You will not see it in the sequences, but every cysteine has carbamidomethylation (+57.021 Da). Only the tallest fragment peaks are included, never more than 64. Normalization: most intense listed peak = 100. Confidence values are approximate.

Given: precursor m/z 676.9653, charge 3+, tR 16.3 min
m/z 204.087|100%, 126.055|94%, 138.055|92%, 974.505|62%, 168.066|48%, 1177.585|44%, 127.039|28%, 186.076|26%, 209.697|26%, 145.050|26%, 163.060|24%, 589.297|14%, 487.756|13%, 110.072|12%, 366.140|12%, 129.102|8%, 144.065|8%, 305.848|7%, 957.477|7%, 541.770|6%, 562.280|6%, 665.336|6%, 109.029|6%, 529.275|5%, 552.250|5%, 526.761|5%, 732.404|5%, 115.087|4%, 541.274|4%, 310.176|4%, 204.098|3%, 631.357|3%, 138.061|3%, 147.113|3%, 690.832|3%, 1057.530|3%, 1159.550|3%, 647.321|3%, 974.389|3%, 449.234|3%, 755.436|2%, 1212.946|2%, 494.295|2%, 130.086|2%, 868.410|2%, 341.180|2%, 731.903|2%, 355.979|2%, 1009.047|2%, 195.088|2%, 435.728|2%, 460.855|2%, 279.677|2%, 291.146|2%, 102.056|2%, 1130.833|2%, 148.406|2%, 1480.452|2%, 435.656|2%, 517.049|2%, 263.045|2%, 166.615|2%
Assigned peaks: 110.072 [immonium H], 129.102 [y1-H2O], 130.086 [y1-NH3], 138.055 [HexNAc fragment], 144.065 [HexNAc fragment], 147.113 [y1], 168.066 [HexNAc-2H2O], 186.076 [HexNAc-H2O], 204.087 [HexNAc], 310.176 [y2], 366.140 [HexHexNAc], 487.756 [Y0^2], 494.295 [y4], 552.250 [b5], 589.297 [Y1^2], 631.357 [y5], 647.321 [b6-H2O], 665.336 [b6], 690.832 [Y2^2], 732.404 [y6], 974.505 [Y0], 1177.585 [Y1]
Putative peptide: N(+1054.37)QTHAIYK
ID confidence: 0.90
Mass error: +2.9 ppm; Organism: Homo sapiens; Precursor neutral mass: 2027.874 Da; Residues whose order the peaks leave open: N1-Q2

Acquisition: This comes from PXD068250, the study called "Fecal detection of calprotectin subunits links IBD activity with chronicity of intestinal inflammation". Sample source (organism): Homo sapiens. Protein cleavage by trypsin. Recorded with HCD fragmentation (instrument: Orbitrap Eclipse).